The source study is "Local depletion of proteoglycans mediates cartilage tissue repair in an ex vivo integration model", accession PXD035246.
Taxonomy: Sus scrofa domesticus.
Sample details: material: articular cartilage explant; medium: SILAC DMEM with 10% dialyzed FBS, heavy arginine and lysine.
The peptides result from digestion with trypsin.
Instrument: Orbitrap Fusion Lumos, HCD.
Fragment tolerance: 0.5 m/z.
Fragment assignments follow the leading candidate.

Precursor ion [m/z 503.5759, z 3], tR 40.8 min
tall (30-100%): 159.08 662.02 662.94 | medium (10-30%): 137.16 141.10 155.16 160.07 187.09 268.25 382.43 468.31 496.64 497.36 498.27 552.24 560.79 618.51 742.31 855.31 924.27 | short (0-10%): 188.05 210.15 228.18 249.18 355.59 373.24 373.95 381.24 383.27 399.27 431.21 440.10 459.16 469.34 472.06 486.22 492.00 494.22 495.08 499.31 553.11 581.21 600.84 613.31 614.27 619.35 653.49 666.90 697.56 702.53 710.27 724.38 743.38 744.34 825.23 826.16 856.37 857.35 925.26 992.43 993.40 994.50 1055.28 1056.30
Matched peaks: 137.16 = y1-H2O | 155.16 = y1 | 159.08 = a2 | 187.09 = b2 | 268.25 = y2 | 381.24 = y3-H2O | 399.27 = y3 | 496.64 = y8++ | 552.24 = y9-NH3++ or y9-H2O++ | 560.79 = y9++ | 613.31 = y5 | 614.27 = y5 13C | 618.51 = y10++ | 662.02 = y11++ | 697.56 = y12++ | 742.31 = y6 | 743.38 = y6 13C | 855.31 = y7 | 856.37 = y7 13C | 992.43 = y8
Assignment: DASDQHIEDVMLK[+8.0142]
Confidence: 0.99
Not ruled out: nothing close
Molecular formula: C56[13C]6H101N15[15N]2O24S | Intensity explained: 58% | Source protein: Collagen type IX alpha 2 chain (COL9A2, A0A4X1VU67) | Residues: 647-659 | Taxon: Sus scrofa | Precursor neutral mass: 1507.706 Da